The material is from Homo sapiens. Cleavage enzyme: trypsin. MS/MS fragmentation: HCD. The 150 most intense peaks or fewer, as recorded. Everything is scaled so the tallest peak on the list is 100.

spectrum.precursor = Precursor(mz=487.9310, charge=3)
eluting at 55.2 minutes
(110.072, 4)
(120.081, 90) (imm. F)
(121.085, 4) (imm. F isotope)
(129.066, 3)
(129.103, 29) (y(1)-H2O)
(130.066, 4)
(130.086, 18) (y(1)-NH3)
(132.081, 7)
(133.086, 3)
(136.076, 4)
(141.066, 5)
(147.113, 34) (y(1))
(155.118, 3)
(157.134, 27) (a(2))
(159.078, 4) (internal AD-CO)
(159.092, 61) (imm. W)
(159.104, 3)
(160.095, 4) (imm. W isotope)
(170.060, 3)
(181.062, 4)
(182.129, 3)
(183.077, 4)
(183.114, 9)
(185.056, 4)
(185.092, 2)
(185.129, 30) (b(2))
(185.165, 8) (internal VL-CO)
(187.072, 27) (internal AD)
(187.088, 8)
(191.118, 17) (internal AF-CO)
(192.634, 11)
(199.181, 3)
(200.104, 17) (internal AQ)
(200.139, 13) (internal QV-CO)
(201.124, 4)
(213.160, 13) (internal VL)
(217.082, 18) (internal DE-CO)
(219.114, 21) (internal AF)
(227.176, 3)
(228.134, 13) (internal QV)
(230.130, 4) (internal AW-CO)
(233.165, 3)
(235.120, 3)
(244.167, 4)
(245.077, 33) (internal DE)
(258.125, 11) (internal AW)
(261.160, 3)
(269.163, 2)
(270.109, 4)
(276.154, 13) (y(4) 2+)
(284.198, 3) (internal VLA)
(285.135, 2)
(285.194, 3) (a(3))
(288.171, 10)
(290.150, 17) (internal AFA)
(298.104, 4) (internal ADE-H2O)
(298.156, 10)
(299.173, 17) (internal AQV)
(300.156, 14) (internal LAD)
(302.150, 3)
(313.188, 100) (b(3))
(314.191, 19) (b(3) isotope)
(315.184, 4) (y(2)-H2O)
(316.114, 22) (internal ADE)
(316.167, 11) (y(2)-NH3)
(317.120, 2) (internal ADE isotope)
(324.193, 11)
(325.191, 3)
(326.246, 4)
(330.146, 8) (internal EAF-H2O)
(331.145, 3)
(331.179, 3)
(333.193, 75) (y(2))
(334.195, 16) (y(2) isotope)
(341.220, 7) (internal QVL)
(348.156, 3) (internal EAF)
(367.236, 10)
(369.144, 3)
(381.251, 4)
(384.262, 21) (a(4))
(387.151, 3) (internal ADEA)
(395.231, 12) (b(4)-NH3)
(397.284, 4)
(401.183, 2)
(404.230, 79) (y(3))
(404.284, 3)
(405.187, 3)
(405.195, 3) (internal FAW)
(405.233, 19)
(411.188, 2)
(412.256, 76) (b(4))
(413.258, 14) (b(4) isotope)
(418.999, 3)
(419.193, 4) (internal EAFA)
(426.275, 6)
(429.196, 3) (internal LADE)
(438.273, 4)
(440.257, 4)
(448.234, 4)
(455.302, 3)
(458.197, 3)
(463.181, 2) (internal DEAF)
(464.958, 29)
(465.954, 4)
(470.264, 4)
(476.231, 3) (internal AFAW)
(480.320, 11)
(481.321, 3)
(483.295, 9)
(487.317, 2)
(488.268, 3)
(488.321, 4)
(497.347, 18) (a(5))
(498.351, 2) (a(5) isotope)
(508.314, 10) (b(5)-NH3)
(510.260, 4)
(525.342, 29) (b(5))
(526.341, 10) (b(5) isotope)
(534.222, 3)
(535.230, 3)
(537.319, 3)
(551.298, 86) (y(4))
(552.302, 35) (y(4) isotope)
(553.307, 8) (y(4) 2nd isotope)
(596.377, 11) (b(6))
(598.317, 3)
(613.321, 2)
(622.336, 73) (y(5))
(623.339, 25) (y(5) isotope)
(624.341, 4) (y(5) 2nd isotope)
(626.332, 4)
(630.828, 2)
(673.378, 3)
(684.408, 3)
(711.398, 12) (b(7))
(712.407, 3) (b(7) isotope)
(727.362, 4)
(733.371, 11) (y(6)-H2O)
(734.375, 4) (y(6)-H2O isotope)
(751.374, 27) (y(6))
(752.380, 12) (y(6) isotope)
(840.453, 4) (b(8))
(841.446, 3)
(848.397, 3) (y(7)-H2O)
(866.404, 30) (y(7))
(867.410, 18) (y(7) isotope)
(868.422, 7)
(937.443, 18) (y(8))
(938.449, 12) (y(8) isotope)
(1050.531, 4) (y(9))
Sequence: LAQVLADEAFAWK - high, 99%
Modifications: none
Theoretical neutral mass: 1460.7664 Da
Precursor mass error: +3.3 ppm
Share of listed intensity explained: 81%
Backbone bonds with an ion: 11 of 12
From protein: Carbohydrate sulfotransferase 15 (CHST15, Q7LFX5)
Residues: 547-559
Organism: Homo sapiens
Residues the ladder does not order: L1-A2